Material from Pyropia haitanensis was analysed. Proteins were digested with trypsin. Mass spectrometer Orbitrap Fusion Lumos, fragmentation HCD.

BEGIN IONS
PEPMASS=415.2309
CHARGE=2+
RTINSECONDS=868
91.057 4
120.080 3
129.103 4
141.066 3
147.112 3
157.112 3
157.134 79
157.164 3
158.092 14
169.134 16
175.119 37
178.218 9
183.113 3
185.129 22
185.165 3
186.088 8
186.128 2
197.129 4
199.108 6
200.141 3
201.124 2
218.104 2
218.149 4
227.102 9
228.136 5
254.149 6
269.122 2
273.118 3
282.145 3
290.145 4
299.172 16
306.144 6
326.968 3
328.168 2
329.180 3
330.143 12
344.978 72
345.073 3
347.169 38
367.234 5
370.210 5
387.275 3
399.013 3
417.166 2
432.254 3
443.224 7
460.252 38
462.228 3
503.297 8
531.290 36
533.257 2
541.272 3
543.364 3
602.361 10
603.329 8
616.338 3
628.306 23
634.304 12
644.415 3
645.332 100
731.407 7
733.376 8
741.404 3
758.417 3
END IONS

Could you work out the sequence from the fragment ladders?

The precursor, m/z 415.2309 with charge state 2+, has neutral mass 828.447 Da.

y ions in order from the C-terminus, measured from water plus a proton (19.018):
y1 175.119: +156.101 = R
y2 290.145: +115.026 = D
y3 347.169: +57.024 = G
y4 460.252: +113.083 = L/I
y5 531.290: +71.038 = A
y6 645.332: +114.042 = N
y7 758.417: +113.085 = L/I
How far from the last y ion to MH+? 71.04 = A

b ions, from the N-terminus, starting at a proton (1.007):
b2 185.129: +184.122 = a gap that may be A + L/I (this step gives no order)
b3 299.172: +114.043 = N
b4 370.210: +71.038 = A

The matching peptide is ALNALGDR; 828.445 Da is its calculated mass. The ladders do not distinguish L from I.

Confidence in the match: secure, 99%
Assignments: [(175.12, "y1"), (290.15, "y2"), (347.17, "y3"), (460.25, "y4"), (531.29, "y5"), (645.33, "y6"), (758.42, "y7"), (185.13, "b2"), (299.17, "b3"), (370.21, "b4"), (158.09, "y1-NH3"), (273.12, "y2-NH3"), (330.14, "y3-NH3"), (443.22, "y4-NH3"), (628.31, "y6-NH3"), (282.15, "b3-NH3"), (157.13, "a2"), (186.09, "internal NA"), (200.14, "internal LN-CO"), (228.14, "internal LN")]